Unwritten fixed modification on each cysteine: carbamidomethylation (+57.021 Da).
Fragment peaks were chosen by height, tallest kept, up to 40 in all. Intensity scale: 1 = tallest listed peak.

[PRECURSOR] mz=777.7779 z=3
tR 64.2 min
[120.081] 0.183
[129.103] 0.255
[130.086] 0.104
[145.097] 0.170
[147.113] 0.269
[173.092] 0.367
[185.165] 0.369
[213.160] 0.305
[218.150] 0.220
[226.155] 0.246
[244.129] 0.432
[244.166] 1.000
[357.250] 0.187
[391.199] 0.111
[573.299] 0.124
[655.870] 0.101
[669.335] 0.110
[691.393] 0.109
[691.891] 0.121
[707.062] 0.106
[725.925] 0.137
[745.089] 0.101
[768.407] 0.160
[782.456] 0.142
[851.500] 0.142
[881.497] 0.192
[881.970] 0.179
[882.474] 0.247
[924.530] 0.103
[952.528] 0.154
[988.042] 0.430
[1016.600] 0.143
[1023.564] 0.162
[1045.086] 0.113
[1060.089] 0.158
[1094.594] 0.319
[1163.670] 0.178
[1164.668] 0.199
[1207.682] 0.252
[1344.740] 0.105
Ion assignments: y1 147.113 | y2 244.166 | y3 357.250 | y15++ 725.925 | y18++ 924.530 | y21++ 1060.089 | y21+++ 707.062 | b2 213.160 | b7 768.407 | b8 881.497 | b9 952.528 | b10 1023.564 | b20++ 988.042 | y1-H2O 129.103 | y1-NH3 130.086 | y2-H2O 226.155 | a2 185.165 | immonium F 120.081
Likeliest peptide: VLAEAFHIAASGRPGAVLVDIPK (good, 90%)
Formula: C107H175N29O29
Explained intensity: 53%
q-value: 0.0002
Neutral mass: 2330.312 Da
Order taken from the database: V1-L2, A3-A5, F6-H7, S11-D20
Probably mixed in: TAAFFDLDKTIIAK (2+, m/z 777.43): b2 173.092 | y2 218.150 | b3 244.129 | b4 391.199 | y9 1016.600 | y10 1163.670

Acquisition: Source species: Mycobacterium tuberculosis TBR27. Membrane fractions pelleted, SDS-PAGE short run, in-gel trypsin digestion; nanoLC on C18 column, 150 min gradient, Q Exactive DDA, HCD. Experimental condition: material: inner membrane domain fraction; medium: Middlebrook 7H9 with OADC. Proteolysis: trypsin. Which instrument? Q Exactive.